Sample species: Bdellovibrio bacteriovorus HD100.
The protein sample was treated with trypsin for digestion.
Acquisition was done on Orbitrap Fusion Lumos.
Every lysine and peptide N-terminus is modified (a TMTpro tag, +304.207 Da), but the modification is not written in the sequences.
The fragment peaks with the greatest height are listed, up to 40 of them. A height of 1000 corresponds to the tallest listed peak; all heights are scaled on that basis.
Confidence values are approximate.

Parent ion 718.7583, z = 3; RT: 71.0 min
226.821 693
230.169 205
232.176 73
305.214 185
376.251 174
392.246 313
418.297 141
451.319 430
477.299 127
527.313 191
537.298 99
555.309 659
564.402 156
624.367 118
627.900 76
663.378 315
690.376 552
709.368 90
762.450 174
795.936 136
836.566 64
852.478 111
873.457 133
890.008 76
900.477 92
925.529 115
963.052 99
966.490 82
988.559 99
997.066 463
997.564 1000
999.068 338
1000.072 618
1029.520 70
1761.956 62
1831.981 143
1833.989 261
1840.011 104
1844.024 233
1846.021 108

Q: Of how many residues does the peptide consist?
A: Its length is 10 residues.

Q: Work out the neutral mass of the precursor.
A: Mass (neutral) 2153.253 Da, computed as (m/z − 1.00728) × 3.

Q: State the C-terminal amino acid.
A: Lysine, symbol K.

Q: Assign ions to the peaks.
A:
m/z 451.319: y1
m/z 564.402: y2
m/z 627.900: y5(2+)
m/z 890.008: y9(2+)
m/z 376.251: b1
m/z 477.299: b2
m/z 624.367: b3
m/z 900.477: b5
m/z 1029.520: b6
m/z 795.936: b8(2+)
m/z 852.478: b9(2+)
m/z 305.214: whole tag

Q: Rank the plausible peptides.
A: {"ATFFEEEKLK": "confident"}

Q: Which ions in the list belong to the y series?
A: y1, y2, y5 and y9.